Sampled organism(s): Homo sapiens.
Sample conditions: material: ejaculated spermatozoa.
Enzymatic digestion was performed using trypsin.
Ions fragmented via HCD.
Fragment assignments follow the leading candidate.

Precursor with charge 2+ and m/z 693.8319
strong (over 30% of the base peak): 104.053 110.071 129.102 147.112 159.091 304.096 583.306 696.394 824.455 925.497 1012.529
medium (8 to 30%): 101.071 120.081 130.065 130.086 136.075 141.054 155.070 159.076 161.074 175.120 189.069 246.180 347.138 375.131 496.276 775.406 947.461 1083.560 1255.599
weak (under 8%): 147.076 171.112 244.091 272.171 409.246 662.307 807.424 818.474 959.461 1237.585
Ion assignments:
- 101.071: Imm-Q
- 104.053: Imm-M
- 129.102: y1-H2O
- 130.086: y1-NH3
- 136.075: Imm-Y
- 147.112: y1
- 159.076: int AS
- 161.074: a2
- 189.069: b2
- 244.091: int GDA
- 246.180: y2
- 304.096: b3
- 347.138: a4
- 375.131: b4
- 409.246: y3
- 496.276: y4
- 583.306: y5
- 696.394: y6
- 807.424: y7-NH3
- 824.455: y7
- 925.497: y8
- 1012.529: y9
- 1083.560: y10
- 1255.599: y12
Peptide call: MGDASTQLSSYVK
How sure: firm
Modified residues: none; Molecular formula: C58H95N15O22S; Bonds covered: 12 of 12; Protein's organism: Homo sapiens; Residues the ladder does not order: none